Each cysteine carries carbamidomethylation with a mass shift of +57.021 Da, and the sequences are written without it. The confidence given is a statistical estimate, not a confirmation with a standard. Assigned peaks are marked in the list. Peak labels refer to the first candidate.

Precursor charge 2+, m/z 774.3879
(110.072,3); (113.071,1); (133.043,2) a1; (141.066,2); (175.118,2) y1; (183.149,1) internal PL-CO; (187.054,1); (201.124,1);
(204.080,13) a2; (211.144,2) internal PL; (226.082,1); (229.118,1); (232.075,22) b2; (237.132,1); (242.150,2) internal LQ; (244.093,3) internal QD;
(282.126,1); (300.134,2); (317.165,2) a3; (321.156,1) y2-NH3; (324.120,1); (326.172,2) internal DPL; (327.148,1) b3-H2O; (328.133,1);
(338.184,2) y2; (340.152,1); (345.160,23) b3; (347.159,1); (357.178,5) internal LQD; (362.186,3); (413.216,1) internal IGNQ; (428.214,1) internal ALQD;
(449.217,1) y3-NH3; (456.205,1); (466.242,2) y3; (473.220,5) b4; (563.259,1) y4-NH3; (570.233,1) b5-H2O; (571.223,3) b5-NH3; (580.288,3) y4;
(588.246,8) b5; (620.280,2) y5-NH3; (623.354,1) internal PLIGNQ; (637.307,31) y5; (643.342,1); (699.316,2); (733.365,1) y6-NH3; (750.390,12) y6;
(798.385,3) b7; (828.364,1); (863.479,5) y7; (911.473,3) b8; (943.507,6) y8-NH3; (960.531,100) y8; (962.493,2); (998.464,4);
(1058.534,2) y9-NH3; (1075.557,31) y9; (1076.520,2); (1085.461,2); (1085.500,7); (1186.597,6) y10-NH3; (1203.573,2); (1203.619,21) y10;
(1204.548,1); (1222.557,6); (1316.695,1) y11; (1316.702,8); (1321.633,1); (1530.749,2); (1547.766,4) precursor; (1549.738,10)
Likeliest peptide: CALQDPLIGNQYR 0.99
Calculated monoisotopic mass: 1546.7562 Da | Error: +3.3 ppm | Cleavages seen: 11 of 12 | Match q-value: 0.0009 | Precursor neutral mass: 1546.761 Da

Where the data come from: Sample from Schistosoma haematobium. Sample details: strain: Egyptian strain. The peptides result from digestion with trypsin. Instrument of acquisition: TripleTOF 5600.